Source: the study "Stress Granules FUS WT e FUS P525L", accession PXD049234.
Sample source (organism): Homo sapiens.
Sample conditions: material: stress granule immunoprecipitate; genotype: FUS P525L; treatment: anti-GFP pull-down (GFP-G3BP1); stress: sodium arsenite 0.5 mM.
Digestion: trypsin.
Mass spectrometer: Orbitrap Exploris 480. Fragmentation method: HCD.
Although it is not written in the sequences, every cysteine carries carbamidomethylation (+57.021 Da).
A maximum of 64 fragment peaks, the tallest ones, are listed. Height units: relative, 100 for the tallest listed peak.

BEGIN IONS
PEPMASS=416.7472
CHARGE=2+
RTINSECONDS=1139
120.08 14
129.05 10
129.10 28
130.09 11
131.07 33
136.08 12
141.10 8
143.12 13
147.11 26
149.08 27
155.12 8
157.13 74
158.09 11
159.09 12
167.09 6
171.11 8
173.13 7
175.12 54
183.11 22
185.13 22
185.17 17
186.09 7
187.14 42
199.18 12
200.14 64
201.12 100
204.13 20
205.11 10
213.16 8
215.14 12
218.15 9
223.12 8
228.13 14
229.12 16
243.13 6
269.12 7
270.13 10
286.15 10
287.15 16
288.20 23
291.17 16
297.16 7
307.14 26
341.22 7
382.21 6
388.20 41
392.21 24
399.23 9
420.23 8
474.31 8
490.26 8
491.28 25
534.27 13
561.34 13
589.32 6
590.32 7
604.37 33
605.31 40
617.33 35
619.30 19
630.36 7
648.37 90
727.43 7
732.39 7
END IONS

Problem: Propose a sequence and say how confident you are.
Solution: ALSSSVIR
Reliability: 0.99
Alternatives: nothing close

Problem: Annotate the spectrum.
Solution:
175.12	y1
288.20	y2
474.31	y4
561.34	y5
648.37	y6
185.13	b2
158.09	y1-NH3
630.36	y6-H2O
157.13	a2

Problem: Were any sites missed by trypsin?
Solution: There are none.

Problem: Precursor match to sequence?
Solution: The theoretical value, m/z 416.7480, yields a relative error of -1.9 ppm.

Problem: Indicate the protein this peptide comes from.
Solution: Neuroguidin (NGDN, Q8NEJ9), residues 200 to 207.